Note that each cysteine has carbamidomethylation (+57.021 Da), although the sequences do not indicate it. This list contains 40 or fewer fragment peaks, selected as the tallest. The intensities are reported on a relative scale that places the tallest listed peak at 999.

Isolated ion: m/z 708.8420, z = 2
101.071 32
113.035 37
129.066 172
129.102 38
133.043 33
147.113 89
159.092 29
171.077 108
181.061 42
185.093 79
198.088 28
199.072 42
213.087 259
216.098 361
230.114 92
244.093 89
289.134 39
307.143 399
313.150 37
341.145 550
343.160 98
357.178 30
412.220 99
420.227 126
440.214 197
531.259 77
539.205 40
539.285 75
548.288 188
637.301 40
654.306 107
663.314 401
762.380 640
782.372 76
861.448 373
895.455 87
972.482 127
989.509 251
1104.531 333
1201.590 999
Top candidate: TNPDQVVDQICK (confidence 99%)
Modifications: only the fixed ones
Chemical formula: C58H97N17O22S
Calculated monoisotopic mass: 1415.6715 Da
Share of listed intensity explained: 89%
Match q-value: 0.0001
Protein match: Small ribosomal subunit protein uS15 N-terminal domain-containing protein (BJF96_g7501, A0A2J8EFI2)
Position in protein: 28-39
Taxon: Verticillium dahliae
Order not fixed by the main ion series: T1-N2
Explained peaks:
101.07,imm Q
129.10,y1-H2O
133.04,imm C(cam)
147.11,y1
185.09,internal PD-CO
198.09,b2-H2O
199.07,b2-NH3
213.09,internal PD
216.10,b2
244.09,internal DQ
289.13,y2-H2O
307.14,y2
313.15,b3
341.15,internal PDQ
343.16,internal DQV
357.18,internal DQI
420.23,y3
440.21,internal PDQV
531.26,y4-NH3
539.21,b5-NH3
539.29,internal PDQVV
548.29,y4
637.30,b6-H2O
654.31,internal PDQVVD
663.31,y5
762.38,y6
861.45,y7
972.48,y8-NH3
989.51,y8
1104.53,y9
1201.59,y10

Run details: Taxon: Verticillium dahliae JR2. Protein digestion was performed with trypsin. MS used: Q Exactive HF. Processing: isotope clusters collapsed and converted to charge 1; other peaks left as measured.